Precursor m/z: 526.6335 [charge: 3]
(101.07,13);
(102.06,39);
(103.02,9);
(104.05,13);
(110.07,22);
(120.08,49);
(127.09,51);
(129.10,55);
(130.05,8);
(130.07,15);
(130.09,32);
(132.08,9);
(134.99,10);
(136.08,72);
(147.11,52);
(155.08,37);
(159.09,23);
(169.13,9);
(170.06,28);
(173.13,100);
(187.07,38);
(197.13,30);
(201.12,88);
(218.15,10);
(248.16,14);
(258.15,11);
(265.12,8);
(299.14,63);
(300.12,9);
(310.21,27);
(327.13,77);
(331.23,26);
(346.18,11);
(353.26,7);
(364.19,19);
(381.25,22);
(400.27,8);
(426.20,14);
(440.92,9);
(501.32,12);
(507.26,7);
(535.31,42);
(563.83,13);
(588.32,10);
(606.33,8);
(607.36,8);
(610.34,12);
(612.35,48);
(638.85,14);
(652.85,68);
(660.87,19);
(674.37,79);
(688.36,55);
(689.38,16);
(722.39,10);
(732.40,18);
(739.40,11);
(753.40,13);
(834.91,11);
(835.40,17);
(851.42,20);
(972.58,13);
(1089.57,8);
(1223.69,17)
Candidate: SLGPPGPPFNITPRK [99%]
Modified residues: none | Elemental formula: C73H116N20O19 | Monoisotopic mass: 1576.8726 Da | Precursor error: +3.9 ppm | Backbone bonds with an ion: 9 of 14 | Precursor neutral mass: 1576.879 Da | Order not fixed by the main ion series: S1-L2, P8-I11, P13-R14
Labelled peaks:
147.11: y1
400.27: y3
501.32: y4
972.58: y8
535.31: y9^2
563.83: y10^2
1223.69: y11
612.35: y11^2
660.87: y12^2
440.92: y12^3
689.38: y13^2
201.12: b2
258.15: b3
606.33: b7
129.10: y1-H2O
130.09: y1-NH3
588.32: b7-H2O
173.13: a2
120.08: imm(F)

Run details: The sample was sourced from Mus musculus. Brain regions lysed in SDS; MED FASP digestion with LysC then trypsin without cysteine alkylation; LC-MS/MS on Q Exactive HF; MaxQuant analysis with total protein approach quantification. Recorded for this sample: strain: C57BL/10J; extract: SDS lysate, MED FASP LysC and trypsin digest. Protein cleavage by trypsin. Acquired on Q Exactive HF with HCD.